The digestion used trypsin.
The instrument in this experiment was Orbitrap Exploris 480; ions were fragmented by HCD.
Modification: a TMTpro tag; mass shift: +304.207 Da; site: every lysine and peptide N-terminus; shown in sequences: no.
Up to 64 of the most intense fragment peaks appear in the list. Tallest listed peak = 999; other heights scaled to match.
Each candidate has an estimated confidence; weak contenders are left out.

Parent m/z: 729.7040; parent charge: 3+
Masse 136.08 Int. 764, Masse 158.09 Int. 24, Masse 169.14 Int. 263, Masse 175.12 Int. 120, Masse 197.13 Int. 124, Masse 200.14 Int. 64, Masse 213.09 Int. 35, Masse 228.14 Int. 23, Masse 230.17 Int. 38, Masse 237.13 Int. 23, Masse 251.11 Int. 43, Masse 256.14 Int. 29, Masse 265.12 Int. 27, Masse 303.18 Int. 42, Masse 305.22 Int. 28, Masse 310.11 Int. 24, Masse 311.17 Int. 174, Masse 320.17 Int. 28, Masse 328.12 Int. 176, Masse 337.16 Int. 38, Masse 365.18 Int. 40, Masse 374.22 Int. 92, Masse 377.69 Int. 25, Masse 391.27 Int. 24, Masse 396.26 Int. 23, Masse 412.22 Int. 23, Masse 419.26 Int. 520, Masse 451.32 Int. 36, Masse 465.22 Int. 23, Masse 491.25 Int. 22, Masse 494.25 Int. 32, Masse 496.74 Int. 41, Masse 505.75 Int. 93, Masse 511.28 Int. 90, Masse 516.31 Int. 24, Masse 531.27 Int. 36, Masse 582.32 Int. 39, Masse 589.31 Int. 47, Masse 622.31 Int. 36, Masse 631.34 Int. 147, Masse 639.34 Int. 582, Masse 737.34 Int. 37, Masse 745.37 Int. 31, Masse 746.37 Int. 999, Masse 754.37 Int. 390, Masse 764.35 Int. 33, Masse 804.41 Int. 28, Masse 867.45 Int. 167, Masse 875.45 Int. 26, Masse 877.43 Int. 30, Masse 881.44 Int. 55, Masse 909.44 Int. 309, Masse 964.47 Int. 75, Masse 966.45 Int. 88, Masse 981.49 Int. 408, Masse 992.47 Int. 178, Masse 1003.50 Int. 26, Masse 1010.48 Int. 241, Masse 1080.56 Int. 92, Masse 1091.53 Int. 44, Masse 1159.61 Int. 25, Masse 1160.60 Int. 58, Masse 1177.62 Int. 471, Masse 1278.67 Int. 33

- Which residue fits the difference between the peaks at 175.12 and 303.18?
  The step is 128.06; glutamine (Q) has residue mass 128.06 and matches it.

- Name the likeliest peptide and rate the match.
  {"NPDDYTPVNIDGAHAQR": 0.99}

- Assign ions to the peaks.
  136.08 imm Y; 158.09 y1-17; 169.14 PV-28 internal; 175.12 y1; 197.13 PV internal; 200.14 NI-28 internal; 213.09 PD internal; 228.14 NI internal; 237.13 YT-28 internal; 256.14 y4^2+; 265.12 YT internal; 303.18 y2; 305.22 intact tag; 311.17 PVN internal; 320.17 y6^2+; 328.12 PDD internal; 337.16 HAQ internal; 374.22 y3; 377.69 y7^2+; 391.27 a1; 412.22 TPVN internal; 419.26 b1; 491.25 y9^2+; 494.25 y4-17; 511.28 y4; 516.31 b2; 582.32 y5; 589.31 y11^2+; 622.31 y6-17; 631.34 b3; 639.34 y6; 737.34 y7-17; 746.37 b4; 754.37 y7; 867.45 y8; 881.44 a5; 909.44 b5; 964.47 y9-17; 981.49 y9; 992.47 b6-18; 1010.48 b6; 1080.56 y10; 1159.61 y11-18; 1160.60 y11-17; 1177.62 y11; 1278.67 y12

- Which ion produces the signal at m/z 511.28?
  The peak at m/z 511.28 is assigned to y4, which represents the last 4 residues (HAQR), charge 1+.

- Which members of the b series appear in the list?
  b1, b2, b3, b4, b5 and b6.

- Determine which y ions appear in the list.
  y1, y2, y3, y4, y5, y6, y7, y8, y9, y10, y11 and y12.